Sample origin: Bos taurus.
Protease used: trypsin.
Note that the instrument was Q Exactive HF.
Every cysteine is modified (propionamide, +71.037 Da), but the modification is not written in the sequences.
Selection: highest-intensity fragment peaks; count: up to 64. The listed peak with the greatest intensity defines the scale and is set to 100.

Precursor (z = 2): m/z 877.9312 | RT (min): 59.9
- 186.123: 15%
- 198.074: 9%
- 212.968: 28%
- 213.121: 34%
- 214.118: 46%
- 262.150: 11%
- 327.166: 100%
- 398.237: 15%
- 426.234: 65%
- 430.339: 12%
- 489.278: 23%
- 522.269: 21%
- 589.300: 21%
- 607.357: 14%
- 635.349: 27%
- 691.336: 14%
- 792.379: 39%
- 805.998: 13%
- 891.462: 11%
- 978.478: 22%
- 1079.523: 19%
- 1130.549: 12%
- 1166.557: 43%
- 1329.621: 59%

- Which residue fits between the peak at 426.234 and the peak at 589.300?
  A residue mass of 163.063, that of tyrosine (Y), matches the observed gap of 163.066.

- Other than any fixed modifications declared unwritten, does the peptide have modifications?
  Reportable modification: yes; acetylation on the N-terminus.

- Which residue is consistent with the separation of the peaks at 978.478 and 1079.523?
  A residue mass of 101.048, that of threonine (T), matches the observed gap of 101.045.

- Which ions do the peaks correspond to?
  186.123: internal VN-CO; 213.121: b2; 214.118: internal VN; 262.150: y2; 327.166: b3; 398.237: a4; 426.234: b4; 489.278: y4; 589.300: b5; 691.336: y6; 792.379: y7; 891.462: y8; 978.478: y9; 1079.523: y10; 1166.557: y11; 1329.621: y12

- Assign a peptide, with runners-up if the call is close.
  [Acetyl]-AVNVYSTSVTSDNLSR
ID confidence: firm, 99%

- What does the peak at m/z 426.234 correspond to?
  m/z 426.234 is due to b4, that is, the first 4 residues (AVNV), charge 1+.